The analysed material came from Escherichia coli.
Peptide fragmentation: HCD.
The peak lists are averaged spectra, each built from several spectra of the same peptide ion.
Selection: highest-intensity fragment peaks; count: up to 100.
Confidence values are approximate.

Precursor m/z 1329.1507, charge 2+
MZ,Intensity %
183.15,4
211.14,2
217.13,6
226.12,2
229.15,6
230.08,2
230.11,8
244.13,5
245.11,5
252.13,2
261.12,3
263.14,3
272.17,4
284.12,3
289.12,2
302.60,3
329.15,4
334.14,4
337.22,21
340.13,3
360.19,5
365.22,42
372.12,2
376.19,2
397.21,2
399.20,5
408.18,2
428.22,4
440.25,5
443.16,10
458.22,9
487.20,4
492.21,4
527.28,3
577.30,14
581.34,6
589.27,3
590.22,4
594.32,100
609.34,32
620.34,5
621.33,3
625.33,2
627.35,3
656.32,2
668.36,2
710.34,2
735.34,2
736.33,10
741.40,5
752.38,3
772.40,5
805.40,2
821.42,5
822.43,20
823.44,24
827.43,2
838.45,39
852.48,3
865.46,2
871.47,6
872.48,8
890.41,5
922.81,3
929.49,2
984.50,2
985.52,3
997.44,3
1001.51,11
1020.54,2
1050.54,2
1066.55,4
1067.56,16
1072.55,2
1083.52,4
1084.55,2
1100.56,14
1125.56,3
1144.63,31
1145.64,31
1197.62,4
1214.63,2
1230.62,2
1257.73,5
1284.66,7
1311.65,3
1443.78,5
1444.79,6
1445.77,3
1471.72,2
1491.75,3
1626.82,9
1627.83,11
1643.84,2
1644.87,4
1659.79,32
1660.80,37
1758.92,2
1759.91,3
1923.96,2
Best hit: DAFVSN(deam)TYDSLDALPAGSIVGTSSLR
Assignment confidence: fairly confident, 90%
Mods: deamidation on N6
Formula: C115H181N29O43
Calculated monoisotopic mass: 2656.2868 Da
Intensity explained: 17%
Bonds covered: 8 of 25
Fragment matches:
| m/z | ion |
|---|---|
| 1145.64 | y12 iso1 |
| 1144.63 | y12 |
| 822.43 | y17++ |
| 736.33 | b7 |
| 1444.79 | y15 iso1 |
| 871.47 | y18-NH3++ |
| 620.34 | y6 |
| 1257.73 | y13 |
| 1443.78 | y15 |
| 334.14 | b3 |
| 1759.91 | y18 iso1 |
| 621.33 | y6 iso1 |
| 1445.77 | y15 iso2 |
| 1758.92 | y18 |